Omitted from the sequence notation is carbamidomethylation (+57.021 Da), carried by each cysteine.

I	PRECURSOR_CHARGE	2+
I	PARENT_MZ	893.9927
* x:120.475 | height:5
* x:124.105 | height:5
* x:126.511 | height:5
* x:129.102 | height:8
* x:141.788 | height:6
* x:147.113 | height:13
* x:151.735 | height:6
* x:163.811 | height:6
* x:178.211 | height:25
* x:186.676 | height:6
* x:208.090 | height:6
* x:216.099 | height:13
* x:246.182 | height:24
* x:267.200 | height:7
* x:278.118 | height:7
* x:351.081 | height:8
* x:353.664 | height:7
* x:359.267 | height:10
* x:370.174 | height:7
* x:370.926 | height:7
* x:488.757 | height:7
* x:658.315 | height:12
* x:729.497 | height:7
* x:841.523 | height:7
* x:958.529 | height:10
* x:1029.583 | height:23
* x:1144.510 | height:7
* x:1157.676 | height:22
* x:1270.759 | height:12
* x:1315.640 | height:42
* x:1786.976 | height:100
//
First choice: NTTAELKAEIEDILVK
Conf.: high, 99%
Mods: none
Formula: C78H135N19O28
Mass error: -0.9 ppm
Intensity explained: 69%
Bonds covered: 9 of 15
Source protein: Glycine--tRNA ligase (LOC113494610, A0A7E5VKI3)
Species: Trichoplusia ni
Assignments: parent 1786.976 | b12 1315.640 | y2 246.182 | y9 1029.583 | y10 1157.676 | y1 147.113 | b2 216.099 | b12(2+) 658.315 | y11 1270.759 | y3 359.267 | y8 958.529 | y1-18 129.102 | b4-18 370.174

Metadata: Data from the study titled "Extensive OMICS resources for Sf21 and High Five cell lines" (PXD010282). Species in the dataset: Spodoptera frugiperda and Trichoplusia ni. Experimental condition: strain: High Five; material: cells; extract: tryptic peptides, high pH reversed-phase prefractionated; method: MaxQuant Andromeda peak list, HCD FTMS. Protease for the digest: trypsin. Note that fragments of known charge are reported as if singly charged.